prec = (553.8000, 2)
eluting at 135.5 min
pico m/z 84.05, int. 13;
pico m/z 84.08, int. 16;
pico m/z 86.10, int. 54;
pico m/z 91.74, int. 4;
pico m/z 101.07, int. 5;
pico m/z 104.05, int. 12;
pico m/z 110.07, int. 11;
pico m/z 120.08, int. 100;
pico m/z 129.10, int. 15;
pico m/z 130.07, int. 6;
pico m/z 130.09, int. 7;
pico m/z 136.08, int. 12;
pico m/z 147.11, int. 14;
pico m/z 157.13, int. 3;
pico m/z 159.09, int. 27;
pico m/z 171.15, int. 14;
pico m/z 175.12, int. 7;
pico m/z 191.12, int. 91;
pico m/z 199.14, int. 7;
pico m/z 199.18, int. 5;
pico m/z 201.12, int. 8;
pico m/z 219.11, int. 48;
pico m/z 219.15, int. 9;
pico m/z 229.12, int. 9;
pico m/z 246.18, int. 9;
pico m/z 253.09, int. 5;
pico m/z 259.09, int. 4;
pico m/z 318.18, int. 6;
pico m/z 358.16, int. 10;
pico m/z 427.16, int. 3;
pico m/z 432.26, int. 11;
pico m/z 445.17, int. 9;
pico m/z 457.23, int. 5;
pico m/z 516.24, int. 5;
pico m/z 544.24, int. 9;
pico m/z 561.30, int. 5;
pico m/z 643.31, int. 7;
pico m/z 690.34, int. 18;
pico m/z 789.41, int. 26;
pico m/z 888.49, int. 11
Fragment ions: y1 +K (147.11), y2 +V (246.18), y3 +W (432.26), y4 +E (561.30), y5 +E (690.34), y6 +V (789.41), y7 +V (888.49), b2 +AF (219.11), b3 +V (318.18), y1-18 (129.10), y1-17 (130.09), a2 (191.12), int(VV-28) (171.15), int(VV) (199.14), int(VE-28) (201.12), int(VE) (229.12), int(EE) (259.09), int(VEE) (358.16), int(EEW-18) (427.16), int(EEW) (445.17), int(VVEE) (457.23), int(VEEW) (544.24), immonium E-18 (84.05), immonium K-17 (84.08), immonium F (120.08), immonium W (159.09)
Proposed peptide: AFVVEEWVK [very high]
Modified residues: none | Precursor mass error: +4.2 ppm | Backbone bonds with an ion: 7 of 8 | Protein match: Coatomer subunit beta' (COPB2, P35606) | Location: 804-812 | Taxon: Homo sapiens | Neutral mass: 1105.585 Da | Stretches of unproven order: A1-F2

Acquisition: The biological material was derived from Homo sapiens. Recorded for this sample: material: colon mucosa biopsy (sigmoid); clinical group: ulcerative colitis (non-inflamed tissue); method: nanoLC C18, Q Exactive Plus, positive DDA, label-free. MS2 fragmentation method: HCD.